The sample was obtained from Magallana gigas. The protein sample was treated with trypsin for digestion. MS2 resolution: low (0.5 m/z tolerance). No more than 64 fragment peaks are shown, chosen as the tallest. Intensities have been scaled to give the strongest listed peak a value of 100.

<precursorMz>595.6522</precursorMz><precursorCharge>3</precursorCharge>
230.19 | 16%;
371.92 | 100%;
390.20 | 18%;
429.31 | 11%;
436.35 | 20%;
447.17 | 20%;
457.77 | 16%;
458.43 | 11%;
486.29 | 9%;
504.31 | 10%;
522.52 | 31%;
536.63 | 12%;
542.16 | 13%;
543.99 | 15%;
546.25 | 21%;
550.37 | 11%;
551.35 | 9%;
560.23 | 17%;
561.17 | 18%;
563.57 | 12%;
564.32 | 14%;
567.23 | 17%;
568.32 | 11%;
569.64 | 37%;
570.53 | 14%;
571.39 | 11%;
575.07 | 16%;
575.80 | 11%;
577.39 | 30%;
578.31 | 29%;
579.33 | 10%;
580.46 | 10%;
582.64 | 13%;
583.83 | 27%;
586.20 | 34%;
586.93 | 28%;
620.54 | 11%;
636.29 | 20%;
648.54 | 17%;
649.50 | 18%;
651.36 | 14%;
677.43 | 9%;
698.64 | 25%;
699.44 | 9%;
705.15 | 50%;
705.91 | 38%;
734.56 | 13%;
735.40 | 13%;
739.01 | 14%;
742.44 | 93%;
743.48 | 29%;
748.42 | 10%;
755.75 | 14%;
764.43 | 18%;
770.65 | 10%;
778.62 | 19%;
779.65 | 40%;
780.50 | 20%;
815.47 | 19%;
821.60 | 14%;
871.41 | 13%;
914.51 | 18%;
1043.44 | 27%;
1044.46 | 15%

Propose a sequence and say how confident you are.
- LSVWESLVEPVVENGK (99%)

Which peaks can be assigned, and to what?
371.92 y7^2+
436.35 y8^2+
447.17 y4
457.77 b8^2+
486.29 b4
522.52 b9^2+
546.25 y5
586.20 y11^2+
620.54 b11^2+
734.56 b13^2+ or y13-H2O^2+
742.44 y7
815.47 b7
871.41 y8
914.51 b8
1043.44 b9
1044.46 b9 isotope